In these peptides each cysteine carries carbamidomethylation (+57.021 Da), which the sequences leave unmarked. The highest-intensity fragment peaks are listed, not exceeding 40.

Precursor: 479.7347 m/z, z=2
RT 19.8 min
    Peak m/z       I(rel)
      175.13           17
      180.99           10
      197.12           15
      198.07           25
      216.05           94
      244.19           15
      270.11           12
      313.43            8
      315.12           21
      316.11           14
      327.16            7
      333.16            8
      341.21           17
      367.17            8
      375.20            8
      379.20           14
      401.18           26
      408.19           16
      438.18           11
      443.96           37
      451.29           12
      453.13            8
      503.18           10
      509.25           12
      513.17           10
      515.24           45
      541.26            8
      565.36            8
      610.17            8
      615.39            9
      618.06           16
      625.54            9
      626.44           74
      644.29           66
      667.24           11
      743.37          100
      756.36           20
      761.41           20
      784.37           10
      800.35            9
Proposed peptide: SQVENPER - 0.99
Formula: C38H63N13O16 | Calculated mass: 957.4516 Da | Error: +3.4 ppm | Bonds covered: 5 of 7 | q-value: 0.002 | Protein: Small glutamine-rich tetratricopeptide repeat protein, putative (CGC20_6465, A0A3S7X3N8) | Location: 26-33 | Species: Leishmania donovani | Residues the ladder does not order: S1-Q2, P6-E7
Peak labels: 175.13: y1+ | 198.07: b2-H2O+ | 216.05: b2+ | 315.12: b3+ | 401.18: y3+ | 515.24: y4+ | 541.26: b5-NH3+ | 644.29: y5+ | 743.37: y6+ | 756.36: a7+ | 784.37: b7+

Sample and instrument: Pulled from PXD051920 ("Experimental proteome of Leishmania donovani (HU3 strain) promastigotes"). Sampled organism(s): Leishmania donovani. Recorded for this sample: strain: HU3; material: promastigote cells; time: mid-logarithmic growth phase; medium: RPMI with 10% fetal bovine serum and hemin. The peptides result from digestion with trypsin. Mass spectrometer: LTQ Orbitrap Velos. The fragment scans are low resolution (about ±0.5 m/z).